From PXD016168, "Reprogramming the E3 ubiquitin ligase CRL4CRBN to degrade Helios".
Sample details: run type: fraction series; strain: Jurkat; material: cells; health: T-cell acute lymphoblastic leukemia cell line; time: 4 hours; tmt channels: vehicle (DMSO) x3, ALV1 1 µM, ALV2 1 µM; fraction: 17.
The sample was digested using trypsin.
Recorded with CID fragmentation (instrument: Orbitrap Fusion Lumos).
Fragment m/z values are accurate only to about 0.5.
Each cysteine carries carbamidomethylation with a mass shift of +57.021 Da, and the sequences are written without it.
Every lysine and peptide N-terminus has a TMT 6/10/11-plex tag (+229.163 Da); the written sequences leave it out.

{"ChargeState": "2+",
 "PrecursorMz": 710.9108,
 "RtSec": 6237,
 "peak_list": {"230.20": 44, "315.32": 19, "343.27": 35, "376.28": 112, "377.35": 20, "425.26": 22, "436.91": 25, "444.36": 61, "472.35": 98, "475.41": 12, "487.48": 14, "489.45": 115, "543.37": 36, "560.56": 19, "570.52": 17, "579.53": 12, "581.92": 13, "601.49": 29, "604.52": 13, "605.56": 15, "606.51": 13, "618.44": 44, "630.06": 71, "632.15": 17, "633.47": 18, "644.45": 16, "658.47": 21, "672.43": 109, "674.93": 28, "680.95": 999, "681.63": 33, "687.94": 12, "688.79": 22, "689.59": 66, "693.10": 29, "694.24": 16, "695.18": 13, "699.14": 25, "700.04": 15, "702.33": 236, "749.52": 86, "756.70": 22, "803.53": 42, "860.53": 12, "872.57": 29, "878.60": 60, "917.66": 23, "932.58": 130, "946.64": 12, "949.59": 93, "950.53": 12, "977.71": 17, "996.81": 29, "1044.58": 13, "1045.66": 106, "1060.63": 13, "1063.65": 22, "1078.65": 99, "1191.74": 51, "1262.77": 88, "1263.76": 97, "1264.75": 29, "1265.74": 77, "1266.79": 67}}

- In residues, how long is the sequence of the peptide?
  The peptide is 8 residues long.

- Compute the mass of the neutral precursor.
  Subtract 1.00728 from the m/z and multiply the result by 2: 1419.807 Da.

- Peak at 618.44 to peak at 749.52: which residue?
  The separation is 131.08, consistent with methionine (M) at residue mass 131.04.

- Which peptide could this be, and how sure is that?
  LEAEMELK, probability 99%

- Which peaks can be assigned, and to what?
  y1: 376.28
y2: 489.45
y3: 618.44
y4: 749.52
y5: 878.60
y6: 949.59
y7: 1078.65
b1: 343.27
b2: 472.35
b3: 543.37
b4: 672.43
b5: 803.53
b7: 1045.66
y3-NH3: 601.49
a2: 444.36
b6 or y6-NH3: 932.58
y1 M+1: 377.35
y6 M+1: 950.53

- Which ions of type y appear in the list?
  y1, y2, y3, y4, y5, y6 and y7.

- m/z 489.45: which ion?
  m/z 489.45 represents y2, namely the last 2 residues (LK), charge 1+.

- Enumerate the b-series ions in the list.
  b1, b2, b3, b4, b5 and b7.